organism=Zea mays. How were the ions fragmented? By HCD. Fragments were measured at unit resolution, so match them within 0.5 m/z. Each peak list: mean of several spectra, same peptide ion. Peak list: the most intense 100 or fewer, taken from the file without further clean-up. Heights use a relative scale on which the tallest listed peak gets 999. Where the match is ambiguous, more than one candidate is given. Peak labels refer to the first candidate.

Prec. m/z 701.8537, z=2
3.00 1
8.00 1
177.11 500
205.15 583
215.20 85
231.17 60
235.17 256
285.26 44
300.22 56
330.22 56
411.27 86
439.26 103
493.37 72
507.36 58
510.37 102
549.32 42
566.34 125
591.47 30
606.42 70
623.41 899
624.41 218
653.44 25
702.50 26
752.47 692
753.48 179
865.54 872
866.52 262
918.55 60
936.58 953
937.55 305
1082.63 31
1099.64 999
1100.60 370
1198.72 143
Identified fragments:
ion	m/z
y4	566.34
y5	623.41
y6	752.47
y7	865.54
y8	936.58
y9	1099.64
y10	1198.72
b2	205.15
y4-NH3	549.32
y5-NH3	606.42
y8-H2O	918.55
y9-NH3	1082.63
a2	177.11
a4	439.26
a5	510.37
y5 13C	624.41
y6 13C	753.48
y7 13C	866.52
y8 13C	937.55
y9 13C	1100.60
Proposed sequence: GFVYALEGIYDR (almost certain)
Mods: none
Chemical formula: C66H95N15O19
Calculated mass: 1401.6929 Da
Intensity explained: 90%
Cleavages seen: 7 of 11
Order not shown by the fragments: G1-F2, I9-R12